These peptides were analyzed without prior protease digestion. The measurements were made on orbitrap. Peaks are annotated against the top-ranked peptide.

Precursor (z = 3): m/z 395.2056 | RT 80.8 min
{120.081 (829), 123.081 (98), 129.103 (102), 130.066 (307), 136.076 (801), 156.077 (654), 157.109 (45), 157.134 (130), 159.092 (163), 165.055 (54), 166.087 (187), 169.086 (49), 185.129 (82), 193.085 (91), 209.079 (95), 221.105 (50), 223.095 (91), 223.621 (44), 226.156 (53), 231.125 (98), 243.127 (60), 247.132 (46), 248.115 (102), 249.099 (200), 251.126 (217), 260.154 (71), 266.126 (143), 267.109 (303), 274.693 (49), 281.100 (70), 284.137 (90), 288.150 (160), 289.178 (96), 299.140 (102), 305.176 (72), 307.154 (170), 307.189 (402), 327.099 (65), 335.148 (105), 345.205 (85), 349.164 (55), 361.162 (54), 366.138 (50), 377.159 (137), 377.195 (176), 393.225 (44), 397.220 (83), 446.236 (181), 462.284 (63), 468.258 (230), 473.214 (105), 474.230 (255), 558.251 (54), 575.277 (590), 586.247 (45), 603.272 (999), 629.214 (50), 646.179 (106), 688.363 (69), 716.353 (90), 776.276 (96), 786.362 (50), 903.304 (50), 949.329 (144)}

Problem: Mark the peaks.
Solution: y1 (156.077) | immonium W (159.092) | a2 (260.154) | y2-H2O (266.126) | y2-NH3 (267.109) | y2 (284.137) | b2 (288.150) | y3 (397.220) | a3 (446.236) | y4 (468.258) | b3 (474.230) | a4 (575.277) | b4-NH3 (586.247) | b4 (603.272) | a5 (688.363) | b5 (716.353)

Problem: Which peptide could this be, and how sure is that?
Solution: RMWEIAIQH (0.99)